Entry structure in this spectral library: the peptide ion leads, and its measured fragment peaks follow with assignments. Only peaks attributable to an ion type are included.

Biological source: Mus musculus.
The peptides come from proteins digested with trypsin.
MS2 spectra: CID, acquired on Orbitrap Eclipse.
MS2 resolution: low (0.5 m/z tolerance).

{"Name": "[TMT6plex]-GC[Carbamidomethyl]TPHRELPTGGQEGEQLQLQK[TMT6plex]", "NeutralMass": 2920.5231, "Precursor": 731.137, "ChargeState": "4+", "masses": [376.26, 487.25, 504.36, 505.54, 591.01, 617.44, 618.47, 688.92, 745.42, 746.46, 759.92, 769.32, 807.00, 811.14, 849.71, 968.70, 1032.78, 1089.34], "heights": [14, 3, 30, 7, 4, 20, 5, 51, 11, 5, 4, 82, 100, 4, 51, 11, 11, 12], "annotation": ["y1", "y2-NH3", "y2", "y2+i", "b8^2", "y3", "y3+i", "b17^3", "y4", "y4+i", "y18^3", "b19^3", "b20^3", "b13^2", "b21^3", "b16^2 or y6-H2O", "b17^2", "b18^2"]}
Match confidence: near certain

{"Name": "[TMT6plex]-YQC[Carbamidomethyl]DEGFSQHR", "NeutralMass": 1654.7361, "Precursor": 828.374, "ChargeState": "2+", "masses": [393.21, 521.28, 527.15, 681.36, 731.38, 741.25, 796.24, 797.23, 819.46, 860.34, 861.36, 925.36, 975.34, 982.43, 1129.43, 1135.29, 1216.51, 1246.35, 1263.46, 1326.47, 1344.51, 1481.68], "heights": [11, 9, 6, 6, 34, 7, 100, 9, 37, 69, 5, 26, 6, 6, 9, 13, 5, 6, 18, 6, 14, 28], "annotation": ["b1", "b2", "y4", "b3", "y6", "b10^2", "b4", "b4+i", "p-H2O^2", "y7", "y7+i", "b5", "y8", "b6", "b7", "y9", "b8", "y10-NH3", "y10", "b9-H2O", "b9", "b10"]}
Match confidence: near certain

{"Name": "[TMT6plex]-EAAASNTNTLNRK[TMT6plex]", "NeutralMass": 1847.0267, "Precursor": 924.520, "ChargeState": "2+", "masses": [359.16, 376.25, 430.26, 501.33, 572.27, 659.22, 745.49, 773.31, 860.61, 915.82, 957.42, 974.54, 988.34, 1189.70, 1276.64, 1330.77, 1347.66, 1418.68, 1472.69, 1489.81, 1490.88], "heights": [18, 16, 20, 27, 21, 10, 93, 10, 10, 100, 8, 13, 8, 13, 32, 8, 30, 23, 20, 29, 13], "annotation": ["b1", "y1", "b2", "b3", "b4", "b5", "y12^2", "b6", "y5", "p-H2O^2", "y6-NH3", "y6", "b8", "y8", "y9", "y10-NH3", "y10", "y11", "b12", "y12", "y12+i"]}
Match confidence: near certain

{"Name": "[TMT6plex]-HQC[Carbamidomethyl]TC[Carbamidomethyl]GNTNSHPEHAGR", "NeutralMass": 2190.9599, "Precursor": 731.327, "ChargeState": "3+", "masses": [367.20, 440.21, 666.21, 667.39, 695.09, 754.68, 763.82, 877.00, 913.52, 945.49, 973.25, 981.30, 1009.76, 1389.57], "heights": [7, 14, 100, 28, 16, 15, 25, 12, 6, 17, 7, 7, 11, 6], "annotation": ["b1", "y4", "y6", "y6+i", "b10^2", "b11-H2O^2", "b11^2", "b13^2", "y16^2", "b14^2 or a6", "b6", "b15^2", "b16^2", "b10"]}
Match confidence: near certain